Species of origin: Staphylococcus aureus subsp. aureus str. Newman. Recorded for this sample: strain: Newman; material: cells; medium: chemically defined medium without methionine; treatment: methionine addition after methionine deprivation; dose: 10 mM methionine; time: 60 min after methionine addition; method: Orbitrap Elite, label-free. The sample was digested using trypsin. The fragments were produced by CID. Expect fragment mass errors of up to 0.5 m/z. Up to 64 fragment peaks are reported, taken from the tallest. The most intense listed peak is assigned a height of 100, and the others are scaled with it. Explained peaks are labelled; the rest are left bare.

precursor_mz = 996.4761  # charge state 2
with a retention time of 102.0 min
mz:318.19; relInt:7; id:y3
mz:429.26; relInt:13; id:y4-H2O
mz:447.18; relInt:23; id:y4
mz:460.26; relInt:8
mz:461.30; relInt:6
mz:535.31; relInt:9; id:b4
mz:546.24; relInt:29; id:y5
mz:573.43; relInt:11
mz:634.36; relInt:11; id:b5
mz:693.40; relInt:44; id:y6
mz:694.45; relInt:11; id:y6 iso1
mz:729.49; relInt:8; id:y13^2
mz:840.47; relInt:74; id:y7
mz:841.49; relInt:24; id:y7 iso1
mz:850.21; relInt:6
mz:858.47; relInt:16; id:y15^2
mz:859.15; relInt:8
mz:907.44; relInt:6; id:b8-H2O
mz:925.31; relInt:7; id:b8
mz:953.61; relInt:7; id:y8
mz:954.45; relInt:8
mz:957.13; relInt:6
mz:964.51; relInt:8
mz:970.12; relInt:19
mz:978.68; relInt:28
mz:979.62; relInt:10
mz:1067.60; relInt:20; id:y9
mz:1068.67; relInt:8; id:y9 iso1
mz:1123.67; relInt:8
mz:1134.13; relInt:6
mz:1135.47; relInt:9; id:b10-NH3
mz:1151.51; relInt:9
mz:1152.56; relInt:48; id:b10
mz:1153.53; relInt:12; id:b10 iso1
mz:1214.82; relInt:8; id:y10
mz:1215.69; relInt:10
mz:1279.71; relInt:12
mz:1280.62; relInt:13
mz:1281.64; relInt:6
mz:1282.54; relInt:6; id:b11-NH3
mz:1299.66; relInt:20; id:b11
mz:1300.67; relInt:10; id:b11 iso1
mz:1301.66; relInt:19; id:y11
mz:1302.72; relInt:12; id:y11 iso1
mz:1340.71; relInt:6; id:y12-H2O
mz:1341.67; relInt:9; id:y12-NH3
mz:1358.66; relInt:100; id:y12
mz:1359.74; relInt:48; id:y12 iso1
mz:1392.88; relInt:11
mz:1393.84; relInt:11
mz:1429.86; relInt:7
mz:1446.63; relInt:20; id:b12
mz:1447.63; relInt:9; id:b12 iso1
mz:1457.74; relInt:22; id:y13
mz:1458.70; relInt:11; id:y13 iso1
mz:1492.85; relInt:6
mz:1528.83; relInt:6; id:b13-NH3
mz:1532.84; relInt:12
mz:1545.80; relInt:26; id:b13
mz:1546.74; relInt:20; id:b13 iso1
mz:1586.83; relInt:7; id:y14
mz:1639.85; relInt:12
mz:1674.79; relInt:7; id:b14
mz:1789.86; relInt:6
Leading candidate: YIEEVGSM[Oxidation]NIFFVENGK
Estimated confidence: very strong, 99%
Share of listed intensity explained: 75%
Cleavages seen: 13 of 16
From protein: Probable branched-chain-amino-acid aminotransferase (ilvE, P63512)